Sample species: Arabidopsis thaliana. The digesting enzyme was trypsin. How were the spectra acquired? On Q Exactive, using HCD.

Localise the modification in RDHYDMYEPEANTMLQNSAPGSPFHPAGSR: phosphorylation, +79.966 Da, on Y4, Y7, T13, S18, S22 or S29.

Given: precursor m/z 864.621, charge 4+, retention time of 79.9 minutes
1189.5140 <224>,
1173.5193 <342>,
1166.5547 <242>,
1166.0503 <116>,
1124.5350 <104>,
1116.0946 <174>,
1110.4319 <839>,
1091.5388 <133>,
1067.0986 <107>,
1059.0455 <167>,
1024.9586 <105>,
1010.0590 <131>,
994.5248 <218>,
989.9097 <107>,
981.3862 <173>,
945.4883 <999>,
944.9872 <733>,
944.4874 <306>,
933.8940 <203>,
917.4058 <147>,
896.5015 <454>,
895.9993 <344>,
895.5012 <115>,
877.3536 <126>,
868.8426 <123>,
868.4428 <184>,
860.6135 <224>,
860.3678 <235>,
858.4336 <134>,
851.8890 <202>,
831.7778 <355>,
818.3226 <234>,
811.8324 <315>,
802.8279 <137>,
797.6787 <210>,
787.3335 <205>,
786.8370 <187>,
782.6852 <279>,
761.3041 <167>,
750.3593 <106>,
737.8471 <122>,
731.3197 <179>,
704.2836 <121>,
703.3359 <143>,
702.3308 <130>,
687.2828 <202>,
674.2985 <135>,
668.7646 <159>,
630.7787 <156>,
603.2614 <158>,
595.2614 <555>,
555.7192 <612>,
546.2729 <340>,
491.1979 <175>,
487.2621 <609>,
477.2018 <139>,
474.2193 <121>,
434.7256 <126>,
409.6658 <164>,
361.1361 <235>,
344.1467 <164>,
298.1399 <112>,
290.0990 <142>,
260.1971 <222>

Checked against y11++ at 595.2614, y12++ at 630.7787 and y11 at 1189.5140: S22 fits, no fit for S18. S22 fits y8++ at 434.7256, y5 at 487.2621 and y8 at 868.4428; the alternative, S29, fails to. The modification must be on S22, not on T13, to fit y11++ at 595.2614, b13++ at 811.8324 and y11 at 1189.5140. The modification sits at S22, so the peptide is RDHYDMYEPEANTMLQNSAPGS[Phospho]PFHPAGSR.

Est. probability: 0.99
Peak assignments: 1110.4319 b8; 555.7192 b8++; 487.2621 y5; 595.2614 y11++; 1173.5193 y22++; 546.2729 y11-H3PO4++; 811.8324 b13++; 782.6852 y22+++; 860.3678 prec-NH3++++; 818.3226 b6; 860.6135 prec-NH3++++ M+1; 1189.5140 y11; 787.3335 y15-NH3++ M+1; 933.8940 b15++; 687.2828 b5; 851.8890 y16++; 786.8370 y15-NH3++; 868.4428 y8; 731.3197 y14++; 491.1979 b7++; 981.3862 b7; 761.3041 b12++; 344.1467 b5++; 409.6658 b6++; 668.7646 b10++; 630.7787 y12++; 917.4058 y17++; 802.8279 b13-H2O++; 674.2985 y13++; 1091.5388 y11-H3PO4; 434.7256 y8++; 877.3536 b14++; 868.8426 b14-NH3++; 704.2836 b11++; 298.1399 int PEA; 1024.9586 y19++; 1124.5350 y22-H3PO4++